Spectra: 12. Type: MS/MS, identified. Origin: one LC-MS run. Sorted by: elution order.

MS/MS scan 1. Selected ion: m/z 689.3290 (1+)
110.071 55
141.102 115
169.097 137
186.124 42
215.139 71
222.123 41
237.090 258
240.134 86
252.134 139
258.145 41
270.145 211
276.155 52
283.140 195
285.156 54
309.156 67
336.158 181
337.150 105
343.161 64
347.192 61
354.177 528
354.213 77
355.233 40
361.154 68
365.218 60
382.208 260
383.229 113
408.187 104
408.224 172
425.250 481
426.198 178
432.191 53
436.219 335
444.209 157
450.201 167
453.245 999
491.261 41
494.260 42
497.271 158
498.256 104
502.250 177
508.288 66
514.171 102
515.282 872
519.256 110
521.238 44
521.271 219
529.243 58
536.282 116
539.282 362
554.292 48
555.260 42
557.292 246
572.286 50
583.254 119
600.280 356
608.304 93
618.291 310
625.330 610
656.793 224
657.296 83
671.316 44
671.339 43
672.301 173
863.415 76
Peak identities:
237.090 → y2
336.158 → y3
450.201 → y4
521.238 → y5
618.291 → y6
169.097 → b2
240.134 → b3
354.177 → b4
453.245 → b5
600.280 → b6
432.191 → y4-H2O
554.292 → y6-CH4SO
337.150 → b4-NH3
436.219 → b5-NH3
536.282 → b6-CH4SO
583.254 → b6-NH3
141.102 → a2
425.250 → a5
572.286 → a6
625.330 → precursor-CH4SO
671.316 → precursor-H2O
672.301 → precursor-NH3
283.140 → internal PAN
285.156 → internal ANV
361.154 → internal NVM[Oxidation]
382.208 → internal PANV
529.243 → internal PANVM[Oxidation]
Possible sequences:
1. APANVM[Oxidation]A (confidence 99%)
Theoretical neutral mass: 688.3214 Da; Error: +0.5 ppm; Residues the ladder does not order: none

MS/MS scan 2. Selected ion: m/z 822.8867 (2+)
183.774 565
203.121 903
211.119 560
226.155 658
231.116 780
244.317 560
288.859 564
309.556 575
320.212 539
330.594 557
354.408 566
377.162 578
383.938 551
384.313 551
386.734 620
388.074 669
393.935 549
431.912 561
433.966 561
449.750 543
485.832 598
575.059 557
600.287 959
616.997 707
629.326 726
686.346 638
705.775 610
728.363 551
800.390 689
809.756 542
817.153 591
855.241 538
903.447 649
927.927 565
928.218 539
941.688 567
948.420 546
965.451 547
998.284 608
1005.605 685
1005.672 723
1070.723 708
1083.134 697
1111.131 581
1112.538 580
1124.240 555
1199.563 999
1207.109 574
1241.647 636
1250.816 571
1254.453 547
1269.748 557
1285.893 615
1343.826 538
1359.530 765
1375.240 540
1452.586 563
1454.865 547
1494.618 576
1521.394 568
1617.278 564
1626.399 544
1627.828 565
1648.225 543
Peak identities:
629.326 → y6
686.346 → y7
800.390 → y8
1199.563 → y12
600.287 → y12^2
231.116 → b2
203.121 → a2
Possible sequences:
1. VMTNPSNTNGPNGDVK (confidence 90%)
Theoretical neutral mass: 1643.7573 Da; Error: +0.9 ppm; Protein's organism: Chlamydomonas reinhardtii; Residues the ladder does not order: V1-M2, T3-N4, P5-T8, P11-K16

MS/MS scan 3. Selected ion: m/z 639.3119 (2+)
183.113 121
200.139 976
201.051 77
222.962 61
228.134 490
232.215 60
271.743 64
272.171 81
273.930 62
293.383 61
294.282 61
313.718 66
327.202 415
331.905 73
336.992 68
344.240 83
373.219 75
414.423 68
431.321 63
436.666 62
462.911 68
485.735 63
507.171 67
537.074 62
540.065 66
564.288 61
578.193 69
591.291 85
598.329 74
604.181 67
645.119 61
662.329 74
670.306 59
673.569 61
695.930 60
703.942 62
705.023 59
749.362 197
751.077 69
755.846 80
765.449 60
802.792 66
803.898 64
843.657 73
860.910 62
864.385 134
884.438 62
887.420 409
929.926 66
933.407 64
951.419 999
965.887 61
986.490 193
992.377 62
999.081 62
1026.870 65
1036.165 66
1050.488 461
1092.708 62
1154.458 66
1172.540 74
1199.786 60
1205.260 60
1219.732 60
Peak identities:
272.171 → y2
373.219 → y3
591.291 → y5
662.329 → y6
749.362 → y7
864.385 → y8
951.419 → y9
1050.488 → y10
228.134 → b2
327.202 → b3
598.329 → y6-CH4SO
887.420 → y9-CH4SO
933.407 → y9-H2O
986.490 → y10-CH4SO
670.306 → b7-NH3
200.139 → a2
Possible sequences:
1. NLVSDSAAM[Oxidation]TPR (confidence 99%)
Theoretical neutral mass: 1276.6082 Da; Error: +0.9 ppm; Protein's organism: Chlamydomonas reinhardtii; Residues the ladder does not order: N1-L2, A8-M9, P11-R12

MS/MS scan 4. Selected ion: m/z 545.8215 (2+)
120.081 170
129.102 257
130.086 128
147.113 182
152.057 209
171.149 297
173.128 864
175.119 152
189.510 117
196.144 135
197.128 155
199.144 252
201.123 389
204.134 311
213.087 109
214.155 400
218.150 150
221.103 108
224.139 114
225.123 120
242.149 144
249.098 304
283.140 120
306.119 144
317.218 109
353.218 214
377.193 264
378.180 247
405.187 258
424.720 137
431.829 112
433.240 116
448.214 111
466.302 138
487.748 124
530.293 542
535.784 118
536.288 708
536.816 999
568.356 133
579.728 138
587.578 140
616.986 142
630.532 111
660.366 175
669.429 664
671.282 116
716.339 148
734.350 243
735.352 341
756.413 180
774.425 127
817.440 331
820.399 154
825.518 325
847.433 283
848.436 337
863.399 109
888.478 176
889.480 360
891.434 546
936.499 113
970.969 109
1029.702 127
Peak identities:
147.113 → y1
204.134 → y2
317.218 → y3
669.429 → y7
825.518 → y9
774.425 → b8
129.102 → y1-H2O
130.086 → y1-NH3
249.098 → b2-NH3
306.119 → b3-NH3
405.187 → b4-NH3
756.413 → b8-H2O
536.816 → precursor-H2O^2
353.218 → internal PAAL
466.302 → internal PAALI
Possible sequences:
1. QHGVPAALIGK (confidence 99%)
Theoretical neutral mass: 1089.6295 Da; Error: -0.9 ppm; Protein's organism: Chlamydomonas reinhardtii; Residues the ladder does not order: Q1-H2, G3-V4, P5-L8

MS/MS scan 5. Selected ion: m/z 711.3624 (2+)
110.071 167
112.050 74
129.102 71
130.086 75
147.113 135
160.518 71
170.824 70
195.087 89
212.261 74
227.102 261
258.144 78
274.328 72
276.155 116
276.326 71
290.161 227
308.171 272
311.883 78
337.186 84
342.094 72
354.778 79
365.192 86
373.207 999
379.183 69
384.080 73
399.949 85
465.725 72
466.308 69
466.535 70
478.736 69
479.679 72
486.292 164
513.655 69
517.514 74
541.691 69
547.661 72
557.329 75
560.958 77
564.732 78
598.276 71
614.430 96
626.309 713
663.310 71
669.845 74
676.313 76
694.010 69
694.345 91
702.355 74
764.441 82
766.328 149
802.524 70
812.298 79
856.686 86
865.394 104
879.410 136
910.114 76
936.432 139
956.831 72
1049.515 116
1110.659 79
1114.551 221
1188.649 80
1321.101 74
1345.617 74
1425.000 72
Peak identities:
147.113 → y1
276.155 → y2
373.207 → y3
486.292 → y4
557.329 → y5
1114.551 → y10
626.309 → y11^2
308.171 → b3
365.192 → b4
865.394 → b8
936.432 → b9
1049.515 → b10
129.102 → y1-H2O
130.086 → y1-NH3
258.144 → y2-H2O
290.161 → b3-H2O
702.355 → precursor-H2O^2
195.087 → internal HG
227.102 → internal PE
110.071 → immonium H
Possible sequences:
1. AVHGANWEALPEK (confidence 99%)
Theoretical neutral mass: 1420.7099 Da; Error: +0.2 ppm; Protein's organism: Chlamydomonas reinhardtii; Residues the ladder does not order: A1-V2, A5-E8

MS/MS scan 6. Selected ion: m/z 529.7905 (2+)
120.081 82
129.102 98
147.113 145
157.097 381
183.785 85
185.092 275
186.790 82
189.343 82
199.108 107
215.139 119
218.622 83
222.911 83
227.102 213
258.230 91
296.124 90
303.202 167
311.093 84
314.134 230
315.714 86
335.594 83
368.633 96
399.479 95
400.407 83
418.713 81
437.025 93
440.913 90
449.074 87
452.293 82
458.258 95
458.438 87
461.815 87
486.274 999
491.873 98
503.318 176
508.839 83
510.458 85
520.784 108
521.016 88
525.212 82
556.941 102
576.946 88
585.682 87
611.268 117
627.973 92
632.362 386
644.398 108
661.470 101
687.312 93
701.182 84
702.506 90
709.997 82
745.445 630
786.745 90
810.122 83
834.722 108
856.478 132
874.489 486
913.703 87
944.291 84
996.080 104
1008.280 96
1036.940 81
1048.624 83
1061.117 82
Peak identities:
147.113 → y1
303.202 → y3
503.318 → y5
632.362 → y6
745.445 → y7
874.489 → y8
486.274 → y9^2
185.092 → b2
314.134 → b3
129.102 → y1-H2O
856.478 → y8-H2O
296.124 → b3-H2O
157.097 → a2
520.784 → precursor-H2O^2
199.108 → internal PE-CO
227.102 → internal PE
Possible sequences:
1. SPELESLGVK (confidence 99%)
Theoretical neutral mass: 1057.5655 Da; Error: +0.9 ppm; Protein's organism: Chlamydomonas reinhardtii; Residues the ladder does not order: S6-L7, G8-V9

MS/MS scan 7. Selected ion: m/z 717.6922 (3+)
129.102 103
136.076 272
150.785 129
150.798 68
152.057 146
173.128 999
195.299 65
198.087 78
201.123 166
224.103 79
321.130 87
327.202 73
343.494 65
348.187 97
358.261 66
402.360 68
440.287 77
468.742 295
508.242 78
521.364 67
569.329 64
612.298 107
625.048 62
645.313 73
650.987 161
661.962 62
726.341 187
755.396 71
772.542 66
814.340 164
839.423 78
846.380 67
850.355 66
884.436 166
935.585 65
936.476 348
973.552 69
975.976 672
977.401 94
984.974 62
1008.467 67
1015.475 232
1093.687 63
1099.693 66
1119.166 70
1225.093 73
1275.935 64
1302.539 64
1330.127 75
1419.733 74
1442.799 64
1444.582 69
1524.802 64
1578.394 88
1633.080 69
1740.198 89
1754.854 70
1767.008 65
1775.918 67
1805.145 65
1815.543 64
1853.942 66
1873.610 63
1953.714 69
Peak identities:
348.187 → y3
612.298 → y5
726.341 → y6
839.423 → y7
936.476 → y8
468.742 → y8^2
975.976 → y17^2
650.987 → y17^3
201.123 → b2
129.102 → y1-H2O
173.128 → a2
327.202 → internal PTK
440.287 → internal PTKL
569.329 → internal PTKLE
136.076 → immonium Y
Possible sequences:
1. TVPTKLEEGEMPLNTYSNK (confidence 90%)
Theoretical neutral mass: 2150.0565 Da; Error: -0.8 ppm; Residues the ladder does not order: T1-V2, P3-M11, T15-Y16, S17-K19

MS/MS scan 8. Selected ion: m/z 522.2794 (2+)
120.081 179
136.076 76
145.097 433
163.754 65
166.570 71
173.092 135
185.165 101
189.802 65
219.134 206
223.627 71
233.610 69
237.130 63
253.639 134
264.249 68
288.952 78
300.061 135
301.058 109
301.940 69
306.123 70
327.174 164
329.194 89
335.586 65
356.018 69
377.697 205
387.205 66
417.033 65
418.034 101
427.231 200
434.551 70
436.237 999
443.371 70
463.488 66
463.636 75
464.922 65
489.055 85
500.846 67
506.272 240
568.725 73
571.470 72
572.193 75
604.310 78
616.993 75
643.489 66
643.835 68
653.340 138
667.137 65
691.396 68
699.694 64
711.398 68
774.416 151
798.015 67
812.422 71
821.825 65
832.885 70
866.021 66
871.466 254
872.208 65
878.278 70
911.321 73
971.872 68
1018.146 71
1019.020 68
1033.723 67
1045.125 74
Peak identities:
219.134 → y2
604.310 → y5
774.416 → y7
871.466 → y8
436.237 → y8^2
173.092 → b2
427.231 → y8-H2O^2
145.097 → a2
506.272 → internal PGITH
653.340 → internal PGITHF
120.081 → immonium F
Possible sequences:
1. TAPGITHFTV (confidence 90%)
Theoretical neutral mass: 1042.5447 Da; Error: -0.5 ppm; Protein's organism: Chlamydomonas reinhardtii; Residues the ladder does not order: T1-A2, G4-I5, T6-F8, T9-V10

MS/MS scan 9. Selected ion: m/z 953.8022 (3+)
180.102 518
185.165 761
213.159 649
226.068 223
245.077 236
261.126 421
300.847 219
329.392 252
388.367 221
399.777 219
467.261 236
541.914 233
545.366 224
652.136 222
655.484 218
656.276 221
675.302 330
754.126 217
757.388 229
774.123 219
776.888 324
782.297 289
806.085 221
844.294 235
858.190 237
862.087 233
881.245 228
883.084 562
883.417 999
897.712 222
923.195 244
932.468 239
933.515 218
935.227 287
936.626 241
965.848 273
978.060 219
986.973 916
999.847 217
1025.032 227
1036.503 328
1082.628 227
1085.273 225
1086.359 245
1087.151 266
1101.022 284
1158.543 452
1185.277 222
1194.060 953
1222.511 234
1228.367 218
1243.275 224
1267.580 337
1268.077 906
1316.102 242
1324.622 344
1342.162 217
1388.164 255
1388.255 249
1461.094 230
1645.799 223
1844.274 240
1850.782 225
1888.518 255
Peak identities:
933.515 → y8
467.261 → y8^2
776.888 → y13^2
986.973 → y16^2
1036.503 → y17^2
1101.022 → y18^2
1158.543 → y19^2
1194.060 → y20^2
1267.580 → y21^2
883.084 → y22^3
213.159 → b2
185.165 → a2
932.468 → precursor-CH4SO^3
883.417 → y22^3 isotope
1268.077 → y21^2 isotope
Possible sequences:
1. IVLM[Oxidation]ADEVYQENVYQDERPFVSAK (confidence 90%)
Theoretical neutral mass: 2858.3797 Da; Error: +1.8 ppm; Residues the ladder does not order: I1-V2, Y9-E11, N12-D16, E17-K24

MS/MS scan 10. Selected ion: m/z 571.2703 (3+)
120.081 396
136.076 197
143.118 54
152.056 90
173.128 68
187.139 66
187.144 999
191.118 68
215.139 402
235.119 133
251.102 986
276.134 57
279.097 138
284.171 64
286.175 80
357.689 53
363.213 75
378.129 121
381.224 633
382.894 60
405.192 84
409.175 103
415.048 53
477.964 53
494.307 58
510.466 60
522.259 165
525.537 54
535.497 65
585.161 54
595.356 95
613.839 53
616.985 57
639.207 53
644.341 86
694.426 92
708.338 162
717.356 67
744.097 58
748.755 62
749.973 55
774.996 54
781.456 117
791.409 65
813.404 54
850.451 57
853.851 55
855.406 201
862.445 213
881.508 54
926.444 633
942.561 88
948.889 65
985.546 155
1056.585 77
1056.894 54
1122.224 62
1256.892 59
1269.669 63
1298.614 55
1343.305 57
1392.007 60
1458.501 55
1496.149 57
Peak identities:
284.171 → y2
381.224 → y3
191.118 → y3^2
494.307 → y4
595.356 → y5
694.426 → y6
781.456 → y7
985.546 → y9
1056.585 → y10
717.356 → y13^2
279.097 → b2
363.213 → y3-H2O
251.102 → a2
276.134 → internal FAG
378.129 → internal DDF
120.081 → immonium F
136.076 → immonium Y
Possible sequences:
1. DYDDFAGFSVTIPHK (confidence 99%)
Theoretical neutral mass: 1710.7890 Da; Error: +0.1 ppm; Protein's organism: Chlamydomonas reinhardtii; Residues the ladder does not order: D1-Y2, D3-F5, G7-F8, H14-K15

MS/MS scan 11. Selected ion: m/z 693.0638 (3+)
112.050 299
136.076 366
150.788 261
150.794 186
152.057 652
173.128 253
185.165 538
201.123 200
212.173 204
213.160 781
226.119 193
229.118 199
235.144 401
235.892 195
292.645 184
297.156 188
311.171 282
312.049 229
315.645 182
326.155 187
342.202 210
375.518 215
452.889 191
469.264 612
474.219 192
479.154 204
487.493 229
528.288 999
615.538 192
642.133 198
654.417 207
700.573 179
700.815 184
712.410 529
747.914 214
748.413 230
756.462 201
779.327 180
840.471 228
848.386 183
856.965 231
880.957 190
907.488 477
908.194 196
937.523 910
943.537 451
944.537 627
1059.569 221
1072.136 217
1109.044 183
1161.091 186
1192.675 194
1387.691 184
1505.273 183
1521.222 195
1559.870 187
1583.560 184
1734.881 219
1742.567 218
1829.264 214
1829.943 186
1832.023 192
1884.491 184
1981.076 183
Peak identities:
528.288 → y4
712.410 → y6
840.471 → y7
937.523 → y8
469.264 → y8^2
213.160 → b2
654.417 → b6
185.165 → a2
297.156 → internal PQA
Possible sequences:
1. LVLQSILASQSPQALPQQR (confidence 90%)
Theoretical neutral mass: 2076.1691 Da; Error: +0.2 ppm; Protein's organism: Chlamydomonas reinhardtii; Residues the ladder does not order: L1-V2, L3-I6, L7-S11, A14-L15, P16-R19

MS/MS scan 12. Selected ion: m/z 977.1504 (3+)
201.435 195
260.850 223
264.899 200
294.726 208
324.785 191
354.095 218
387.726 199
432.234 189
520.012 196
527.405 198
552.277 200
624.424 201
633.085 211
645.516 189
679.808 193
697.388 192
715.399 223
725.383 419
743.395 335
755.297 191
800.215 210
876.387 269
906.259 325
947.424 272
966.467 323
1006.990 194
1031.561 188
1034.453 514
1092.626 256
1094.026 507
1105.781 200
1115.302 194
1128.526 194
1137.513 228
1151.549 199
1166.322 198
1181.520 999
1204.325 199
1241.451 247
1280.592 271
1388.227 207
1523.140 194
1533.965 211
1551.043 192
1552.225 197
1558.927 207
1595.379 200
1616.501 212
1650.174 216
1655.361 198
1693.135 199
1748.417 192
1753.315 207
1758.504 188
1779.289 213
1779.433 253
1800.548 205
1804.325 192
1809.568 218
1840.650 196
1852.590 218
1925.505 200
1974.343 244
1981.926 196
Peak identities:
432.234 → y3
876.387 → y7
947.424 → y8
1034.453 → y9
1181.520 → y10
1280.592 → y11
966.467 → y19^2
1094.026 → y22^2
743.395 → b8
725.383 → b8-H2O
715.399 → a8
Possible sequences:
1. SDVLGTGLPASPGAAVGQAVFSAEDAEAWR (confidence 90%)
Theoretical neutral mass: 2928.4254 Da; Error: +1.4 ppm; Protein's organism: Chlamydomonas reinhardtii; Residues the ladder does not order: S1-L8, P9-S11, P12-A19, E24-E27, A28-R30

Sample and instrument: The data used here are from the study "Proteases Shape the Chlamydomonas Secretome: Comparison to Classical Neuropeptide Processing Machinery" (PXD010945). Source species: Chlamydomonas reinhardtii. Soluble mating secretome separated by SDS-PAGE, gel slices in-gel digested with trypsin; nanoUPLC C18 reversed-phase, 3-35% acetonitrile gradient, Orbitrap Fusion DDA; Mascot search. Digestion of the proteins employed trypsin. Instrument | Orbitrap Fusion.